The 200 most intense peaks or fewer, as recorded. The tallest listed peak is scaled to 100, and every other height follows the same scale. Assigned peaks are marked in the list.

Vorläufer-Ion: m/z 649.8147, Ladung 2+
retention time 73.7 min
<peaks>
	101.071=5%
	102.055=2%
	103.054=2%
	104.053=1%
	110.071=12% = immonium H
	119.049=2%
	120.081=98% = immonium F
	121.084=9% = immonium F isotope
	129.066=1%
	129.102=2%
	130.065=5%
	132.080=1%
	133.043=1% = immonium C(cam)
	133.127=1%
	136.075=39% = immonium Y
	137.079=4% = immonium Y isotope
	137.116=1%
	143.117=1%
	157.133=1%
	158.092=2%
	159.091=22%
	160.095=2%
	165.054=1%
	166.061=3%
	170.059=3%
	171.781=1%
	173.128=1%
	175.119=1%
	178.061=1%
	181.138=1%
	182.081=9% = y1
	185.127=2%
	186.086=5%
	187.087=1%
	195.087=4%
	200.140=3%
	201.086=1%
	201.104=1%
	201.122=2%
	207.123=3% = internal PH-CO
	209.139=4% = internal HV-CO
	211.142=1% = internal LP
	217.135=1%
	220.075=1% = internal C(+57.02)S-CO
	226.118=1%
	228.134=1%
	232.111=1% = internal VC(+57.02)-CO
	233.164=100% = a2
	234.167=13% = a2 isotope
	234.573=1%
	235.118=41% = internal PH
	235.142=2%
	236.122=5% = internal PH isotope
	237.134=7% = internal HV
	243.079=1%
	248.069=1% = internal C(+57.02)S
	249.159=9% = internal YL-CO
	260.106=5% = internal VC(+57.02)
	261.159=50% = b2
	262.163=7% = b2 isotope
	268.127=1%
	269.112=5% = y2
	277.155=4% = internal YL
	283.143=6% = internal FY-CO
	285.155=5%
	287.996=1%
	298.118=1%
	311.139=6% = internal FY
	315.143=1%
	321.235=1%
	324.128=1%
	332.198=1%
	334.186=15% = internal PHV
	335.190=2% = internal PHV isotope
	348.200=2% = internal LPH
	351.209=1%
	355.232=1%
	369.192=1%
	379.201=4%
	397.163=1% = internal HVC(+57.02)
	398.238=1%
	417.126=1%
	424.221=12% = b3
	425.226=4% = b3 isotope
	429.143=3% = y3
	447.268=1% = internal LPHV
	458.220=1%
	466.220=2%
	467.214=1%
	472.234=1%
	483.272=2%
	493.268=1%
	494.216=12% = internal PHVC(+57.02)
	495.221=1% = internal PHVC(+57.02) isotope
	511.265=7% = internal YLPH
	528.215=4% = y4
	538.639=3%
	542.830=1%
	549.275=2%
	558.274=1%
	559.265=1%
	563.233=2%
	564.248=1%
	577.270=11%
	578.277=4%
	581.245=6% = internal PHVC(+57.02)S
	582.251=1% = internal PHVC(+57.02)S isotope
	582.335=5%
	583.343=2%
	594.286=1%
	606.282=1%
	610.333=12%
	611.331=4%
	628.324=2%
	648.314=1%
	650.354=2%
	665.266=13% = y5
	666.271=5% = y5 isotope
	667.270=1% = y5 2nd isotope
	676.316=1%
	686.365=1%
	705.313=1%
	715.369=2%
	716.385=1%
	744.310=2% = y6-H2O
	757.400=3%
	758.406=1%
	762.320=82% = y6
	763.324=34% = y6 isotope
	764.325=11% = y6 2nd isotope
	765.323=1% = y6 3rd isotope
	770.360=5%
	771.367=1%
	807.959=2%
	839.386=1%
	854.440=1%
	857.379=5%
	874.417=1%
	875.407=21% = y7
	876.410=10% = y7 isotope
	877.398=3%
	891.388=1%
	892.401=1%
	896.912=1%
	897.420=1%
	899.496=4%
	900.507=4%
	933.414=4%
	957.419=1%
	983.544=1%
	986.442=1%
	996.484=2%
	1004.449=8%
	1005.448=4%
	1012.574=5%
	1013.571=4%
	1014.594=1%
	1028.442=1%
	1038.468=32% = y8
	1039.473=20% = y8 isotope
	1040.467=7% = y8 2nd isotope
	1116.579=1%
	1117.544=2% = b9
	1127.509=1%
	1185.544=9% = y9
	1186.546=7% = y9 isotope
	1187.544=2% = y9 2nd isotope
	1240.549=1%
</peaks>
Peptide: LFYLPHVC(+57.02)SY
Probability correct: 0.99
Modifications: carbamidomethylation on C8; Theoretical neutral mass: 1297.6165 Da; Mass error: -1.3 ppm; Bond coverage: 9 of 9; Observed mass: 1297.615 Da

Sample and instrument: This one is from Homo sapiens. Conditions of this sample: extract: whole proteome; method: triplex SILAC (light/medium/heavy), basic reversed-phase fractionation, Q Exactive; silac mix: light lenalidomide 1 uM, medium lenalidomide 10 uM, heavy DMSO; fraction: 06. Fragmentation | HCD.